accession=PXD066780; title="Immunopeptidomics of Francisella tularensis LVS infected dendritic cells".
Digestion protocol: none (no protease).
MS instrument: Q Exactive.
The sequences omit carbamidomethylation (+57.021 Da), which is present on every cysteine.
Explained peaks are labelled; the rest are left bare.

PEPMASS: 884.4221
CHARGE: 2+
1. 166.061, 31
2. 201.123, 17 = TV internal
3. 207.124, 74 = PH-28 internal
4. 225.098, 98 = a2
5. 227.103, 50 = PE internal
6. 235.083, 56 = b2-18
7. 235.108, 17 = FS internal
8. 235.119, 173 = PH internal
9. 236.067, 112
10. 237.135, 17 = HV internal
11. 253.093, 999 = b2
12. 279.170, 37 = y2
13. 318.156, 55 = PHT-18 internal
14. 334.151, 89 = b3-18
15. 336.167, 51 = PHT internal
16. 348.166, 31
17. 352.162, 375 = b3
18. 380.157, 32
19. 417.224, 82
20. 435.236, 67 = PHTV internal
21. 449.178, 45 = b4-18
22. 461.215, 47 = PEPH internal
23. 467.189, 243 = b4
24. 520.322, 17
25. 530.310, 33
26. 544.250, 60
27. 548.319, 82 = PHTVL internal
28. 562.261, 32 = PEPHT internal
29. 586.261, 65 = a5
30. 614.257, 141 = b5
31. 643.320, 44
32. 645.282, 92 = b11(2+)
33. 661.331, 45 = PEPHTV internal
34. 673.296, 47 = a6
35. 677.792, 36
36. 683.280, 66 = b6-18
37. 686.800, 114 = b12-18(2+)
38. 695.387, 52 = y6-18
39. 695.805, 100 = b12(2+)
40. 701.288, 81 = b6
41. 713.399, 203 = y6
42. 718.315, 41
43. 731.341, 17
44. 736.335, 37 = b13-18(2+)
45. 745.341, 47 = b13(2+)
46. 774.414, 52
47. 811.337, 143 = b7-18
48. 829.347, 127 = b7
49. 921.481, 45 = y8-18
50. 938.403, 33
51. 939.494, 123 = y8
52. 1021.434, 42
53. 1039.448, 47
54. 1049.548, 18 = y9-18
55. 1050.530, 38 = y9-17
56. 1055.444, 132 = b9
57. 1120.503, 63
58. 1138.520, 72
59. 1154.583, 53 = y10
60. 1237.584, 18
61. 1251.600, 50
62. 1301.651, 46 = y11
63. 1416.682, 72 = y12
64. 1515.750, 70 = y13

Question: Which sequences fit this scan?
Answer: {"DHVDFSQPEPHTVLF": "high"}

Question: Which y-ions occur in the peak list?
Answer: y2, y6, y8, y10, y11, y12 and y13.

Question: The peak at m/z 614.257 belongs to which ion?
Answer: m/z 614.257 corresponds to b5, i.e. the first 5 residues (DHVDF), charge 1+.

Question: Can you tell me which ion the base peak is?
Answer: Identity of m/z 253.093: b2 - the first 2 residues (DH), charge 1+.